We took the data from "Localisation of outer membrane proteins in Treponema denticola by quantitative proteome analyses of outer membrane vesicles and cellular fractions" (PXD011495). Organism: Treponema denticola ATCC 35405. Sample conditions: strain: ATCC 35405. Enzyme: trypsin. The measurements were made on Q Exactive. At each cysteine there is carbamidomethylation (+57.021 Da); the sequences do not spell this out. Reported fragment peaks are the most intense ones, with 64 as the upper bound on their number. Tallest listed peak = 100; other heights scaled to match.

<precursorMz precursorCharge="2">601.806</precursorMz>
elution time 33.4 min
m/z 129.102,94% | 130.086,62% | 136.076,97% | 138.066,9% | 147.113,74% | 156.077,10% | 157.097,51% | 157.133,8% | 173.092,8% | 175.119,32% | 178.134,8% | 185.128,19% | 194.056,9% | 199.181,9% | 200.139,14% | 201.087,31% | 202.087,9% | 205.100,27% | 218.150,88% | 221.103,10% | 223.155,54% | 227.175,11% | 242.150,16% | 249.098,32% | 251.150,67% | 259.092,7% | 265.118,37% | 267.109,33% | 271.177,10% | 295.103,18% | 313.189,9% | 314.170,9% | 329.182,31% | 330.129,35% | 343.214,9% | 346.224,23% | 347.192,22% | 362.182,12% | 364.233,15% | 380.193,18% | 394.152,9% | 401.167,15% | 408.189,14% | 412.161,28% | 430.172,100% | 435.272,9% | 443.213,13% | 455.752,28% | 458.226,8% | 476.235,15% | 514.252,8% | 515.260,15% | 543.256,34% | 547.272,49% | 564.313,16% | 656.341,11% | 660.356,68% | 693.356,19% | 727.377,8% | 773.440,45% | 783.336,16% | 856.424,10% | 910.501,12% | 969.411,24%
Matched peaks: [(147.11, "y_1+ +K"), (218.15, "y_2+ +A"), (347.19, "y_3+ +E"), (476.24, "y_4+ +E"), (547.27, "y_5+ +A"), (660.36, "y_6+ +I"), (773.44, "y_7+ +L"), (910.50, "y_8+ +H"), (455.75, "y_8++"), (430.17, "b_3+ +YEH"), (543.26, "b_4+ +L"), (656.34, "b_5+ +I"), (727.38, "b_6+ +A"), (856.42, "b_7+ +E"), (129.10, "y_1-H2O+"), (130.09, "y_1-NH3+"), (200.14, "y_2-H2O+"), (329.18, "y_3-H2O+"), (458.23, "y_4-H2O+"), (412.16, "b_3-H2O+"), (265.12, "a_2+"), (515.26, "a_4+"), (157.13, "internal IA-CO"), (173.09, "internal AE-CO"), (185.13, "internal IA"), (199.18, "internal LI-CO"), (201.09, "internal AE"), (223.16, "internal HL-CO"), (227.18, "internal LI"), (249.10, "internal EH-H2O"), (251.15, "internal HL"), (259.09, "internal EE"), (267.11, "internal EH"), (314.17, "internal IAE"), (330.13, "internal AEE"), (362.18, "internal EHL-H2O"), (364.23, "internal HLI"), (380.19, "internal EHL"), (401.17, "internal AEEA"), (435.27, "internal HLIA"), (443.21, "internal IAEE"), (136.08, "Y immonium")]
Putative peptide: YEHLIAEEAK
Match probability: 99%
Calculated monoisotopic mass: 1201.5979 Da
Backbone bonds with an ion: 8 of 9
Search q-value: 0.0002
Taxon: Treponema denticola
Stretches of unproven order: Y1-E2